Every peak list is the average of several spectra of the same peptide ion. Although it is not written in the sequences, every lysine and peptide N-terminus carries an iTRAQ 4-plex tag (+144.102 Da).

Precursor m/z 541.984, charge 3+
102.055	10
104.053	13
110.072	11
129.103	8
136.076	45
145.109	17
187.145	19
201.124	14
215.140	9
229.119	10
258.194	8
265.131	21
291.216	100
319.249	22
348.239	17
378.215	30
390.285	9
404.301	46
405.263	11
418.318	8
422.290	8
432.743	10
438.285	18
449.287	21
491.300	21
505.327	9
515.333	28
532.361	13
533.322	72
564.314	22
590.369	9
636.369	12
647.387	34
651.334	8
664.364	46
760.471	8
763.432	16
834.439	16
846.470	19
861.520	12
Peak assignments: y1 +K at 291.216, y2 +L at 404.301, y3 +Q at 532.361, y4 +D at 647.387, y5 +I at 760.471, y6 +T at 861.520, b1 +L at 258.194, b2 +F at 405.263, b3 +Q at 533.322, b4 +M at 664.364, b5 +V at 763.432, y3-NH3 at 515.333, b6-H2O at 846.470, a3 at 505.327, a4 at 636.369, internal TI-CO at 187.145, internal VT at 201.124, internal TI at 215.140, internal ID at 229.119, imm. M at 104.053, tag ion at 145.109
Best hit: LFQMVTIDQLK [very high, 99%]
Mods: only the fixed ones
Explained intensity: 62%
Cleavages seen: 10 of 10
Order not shown by the fragments: none

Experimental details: The sample was prepared from Plasmodium falciparum. Ion dissociation was performed by HCD.